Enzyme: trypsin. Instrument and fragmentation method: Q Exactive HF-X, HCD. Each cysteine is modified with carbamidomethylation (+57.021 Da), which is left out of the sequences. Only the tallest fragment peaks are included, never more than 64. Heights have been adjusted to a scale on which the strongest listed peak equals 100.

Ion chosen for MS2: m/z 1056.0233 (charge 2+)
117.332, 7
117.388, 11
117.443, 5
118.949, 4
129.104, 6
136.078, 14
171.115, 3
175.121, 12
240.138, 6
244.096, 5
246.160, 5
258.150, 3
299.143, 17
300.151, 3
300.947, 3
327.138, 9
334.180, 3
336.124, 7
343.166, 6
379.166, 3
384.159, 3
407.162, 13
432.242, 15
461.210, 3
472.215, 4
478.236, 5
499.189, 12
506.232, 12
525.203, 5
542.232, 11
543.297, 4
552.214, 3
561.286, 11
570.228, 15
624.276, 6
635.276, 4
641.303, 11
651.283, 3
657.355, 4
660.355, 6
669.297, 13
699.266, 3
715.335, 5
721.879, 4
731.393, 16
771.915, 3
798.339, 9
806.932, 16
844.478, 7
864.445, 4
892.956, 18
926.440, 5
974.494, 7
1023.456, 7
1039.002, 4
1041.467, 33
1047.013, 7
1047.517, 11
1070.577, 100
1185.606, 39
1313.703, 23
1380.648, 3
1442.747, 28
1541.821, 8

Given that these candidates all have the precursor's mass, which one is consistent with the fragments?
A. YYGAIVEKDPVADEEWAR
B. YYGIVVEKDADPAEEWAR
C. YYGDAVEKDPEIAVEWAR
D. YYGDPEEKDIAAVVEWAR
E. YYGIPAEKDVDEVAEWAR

Answer: C
How many b and y ions does each candidate match? 9 for A, 9 for B, 27 for C, 12 for D and 11 for E.

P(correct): 99%
Interpreted peaks:
136.078 → imm. Y
171.115 → internal AV
175.121 → y1
240.138 → internal EK-H2O
244.096 → internal GDA
246.160 → y2
258.150 → internal EK
299.143 → a2
327.138 → b2
336.124 → internal YGD
343.166 → internal GDAV
384.159 → b3
407.162 → internal YGDA
432.242 → y3
499.189 → b4
542.232 → a5
552.214 → b5-H2O
561.286 → y4
570.228 → b5
641.303 → a6
651.283 → b6-H2O
657.355 → y11++
660.355 → y5
669.297 → b6
721.879 → y12++
731.393 → y6
798.339 → b7
806.932 → y14++
844.478 → y7
864.445 → y15++
892.956 → y16++
926.440 → b8
974.494 → y17++
1023.456 → b9-H2O
1041.467 → b9
1047.013 → parent-H2O++
1047.517 → parent-NH3++
1070.577 → y9
1185.606 → y10
1313.703 → y11
1380.648 → b12
1442.747 → y12
1541.821 → y13